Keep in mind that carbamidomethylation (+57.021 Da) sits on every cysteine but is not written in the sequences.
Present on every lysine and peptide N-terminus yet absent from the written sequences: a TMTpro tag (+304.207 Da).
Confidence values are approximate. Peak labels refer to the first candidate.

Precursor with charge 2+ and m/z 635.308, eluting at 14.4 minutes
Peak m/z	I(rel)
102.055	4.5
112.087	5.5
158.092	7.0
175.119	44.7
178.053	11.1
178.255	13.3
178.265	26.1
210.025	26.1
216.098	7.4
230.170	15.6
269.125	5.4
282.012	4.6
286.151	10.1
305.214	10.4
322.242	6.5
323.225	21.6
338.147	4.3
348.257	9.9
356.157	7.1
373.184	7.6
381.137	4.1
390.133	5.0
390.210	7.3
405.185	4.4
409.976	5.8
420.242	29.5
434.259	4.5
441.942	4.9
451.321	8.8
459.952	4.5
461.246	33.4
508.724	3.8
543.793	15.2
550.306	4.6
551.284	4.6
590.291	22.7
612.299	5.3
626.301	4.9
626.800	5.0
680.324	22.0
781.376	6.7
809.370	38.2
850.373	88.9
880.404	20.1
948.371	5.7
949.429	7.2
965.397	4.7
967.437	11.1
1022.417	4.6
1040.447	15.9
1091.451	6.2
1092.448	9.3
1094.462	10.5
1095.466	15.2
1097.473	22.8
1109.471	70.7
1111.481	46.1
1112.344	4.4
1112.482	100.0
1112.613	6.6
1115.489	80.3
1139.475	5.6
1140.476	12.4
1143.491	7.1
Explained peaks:
E immonium: 102.06
R-17 immonium: 112.09
y1-17: 158.09
y1: 175.12
y2-17: 286.15
whole tag: 305.21
y3-17: 373.18
int(MEE): 390.13
y3: 390.21
b1: 420.24
y4: 461.25
b2: 551.28
y5: 590.29
precursor-18(2+): 626.30
precursor-17(2+): 626.80
b3: 680.32
a4: 781.38
b4: 809.37
y7: 850.37
b5: 880.40
b6-18: 949.43
b6: 967.44
First choice: DMEEASQR
Chance of being right: 99%
Alternative assignments: none close
Mods: only the fixed ones | Elemental formula: C44[13C]7H85N13[15N]2O20S | Intensity explained: 38% | Species: Mus musculus | Neutral mass: 1268.601 Da | Residues the ladder does not order: none

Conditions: Sample origin: Mus musculus. Recorded for this sample: material: heart. Proteins were subjected to digestion with trypsin. Fragmentation was carried out by HCD, with Orbitrap Fusion Lumos as the instrument.